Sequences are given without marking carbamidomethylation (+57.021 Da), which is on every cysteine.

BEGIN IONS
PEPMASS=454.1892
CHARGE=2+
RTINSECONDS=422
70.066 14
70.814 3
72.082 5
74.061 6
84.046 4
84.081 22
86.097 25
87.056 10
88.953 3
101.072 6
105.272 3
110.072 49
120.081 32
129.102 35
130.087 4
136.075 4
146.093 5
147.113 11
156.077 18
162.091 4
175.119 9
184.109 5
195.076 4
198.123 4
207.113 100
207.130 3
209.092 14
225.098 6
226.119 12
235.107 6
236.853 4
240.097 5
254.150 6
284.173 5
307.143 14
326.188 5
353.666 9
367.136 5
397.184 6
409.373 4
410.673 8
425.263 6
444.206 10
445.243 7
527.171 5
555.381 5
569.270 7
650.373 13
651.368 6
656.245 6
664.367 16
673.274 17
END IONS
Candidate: SFNDHCK (98%)
Calculated mass: 906.3654 Da
Share of listed intensity explained: 56%
Bond coverage: 5 of 6
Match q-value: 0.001
Order not fixed by the main ion series: N3-D4
Fragment ions: 207.11: a2 | 110.07: imm(H) | 129.10: y1-H2O | 120.08: imm(F) | 84.08: imm(K-NH3) | 673.27: y5 | 307.14: y2 | 147.11: y1 | 444.21: y3 | 87.06: imm(N) | 410.67: y6++ | 235.11: b2 | 656.25: y5-NH3 | 367.14: int NDH | 527.17: int NDHC | 130.09: y1-NH3

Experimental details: Digestion: trypsin. Fragmentation mode: HCD.